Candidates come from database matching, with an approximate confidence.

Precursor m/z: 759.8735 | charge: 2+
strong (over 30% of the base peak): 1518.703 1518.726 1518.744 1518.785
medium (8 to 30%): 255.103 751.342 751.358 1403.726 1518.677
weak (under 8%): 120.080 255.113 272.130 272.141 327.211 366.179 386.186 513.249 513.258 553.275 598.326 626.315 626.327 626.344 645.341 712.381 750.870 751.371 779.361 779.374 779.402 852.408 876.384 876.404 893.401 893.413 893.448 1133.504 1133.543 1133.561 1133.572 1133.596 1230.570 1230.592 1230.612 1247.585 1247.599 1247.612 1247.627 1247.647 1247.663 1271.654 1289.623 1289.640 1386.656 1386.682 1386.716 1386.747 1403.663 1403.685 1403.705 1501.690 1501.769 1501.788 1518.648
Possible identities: {"DRPSGIPERFSGSN": "90%"}
Modified residues: none; Molecular formula: C63H99N21O23; Calculated mass: 1517.7223 Da; Mass error: +6.7 ppm; Intensity explained: 28%; Source protein: Immunoglobulin lambda variable 3-21 (IGLV3-21, P80748); Protein positions: 71-84; Order not fixed by the main ion series: P3-G5, P7-E8, R9-S13
Peak assignments: 120.080 is imm F, 255.113 is b2-NH3, 272.130 is b2, 513.249 is b5, 598.326 is a6, 626.327 is b6, 750.870 is parent-H2O(2+), 751.358 is parent-NH3(2+), 852.408 is b8, 876.384 is y8-NH3, 893.413 is y8, 1133.504 is y11-NH3, 1230.570 is y12-NH3, 1247.599 is y12, 1386.682 is b13, 1403.705 is y13, 1518.726 is parent

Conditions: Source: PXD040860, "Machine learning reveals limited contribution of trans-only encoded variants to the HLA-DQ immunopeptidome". Sample origin: Homo sapiens. Recorded for this sample: run type: fraction series; strain: IHW09072; material: HLA-homozygous B lymphoblastoid cells; medium: RPMI with 15% fetal bovine serum and sodium pyruvate; extract: HLA-DQ-bound peptides (SPVL3 antibody affinity eluate); fraction: RP-HPLC fraction 18. Note that the peptides were measured with no protease digestion. Instrument of acquisition: TripleTOF 5600.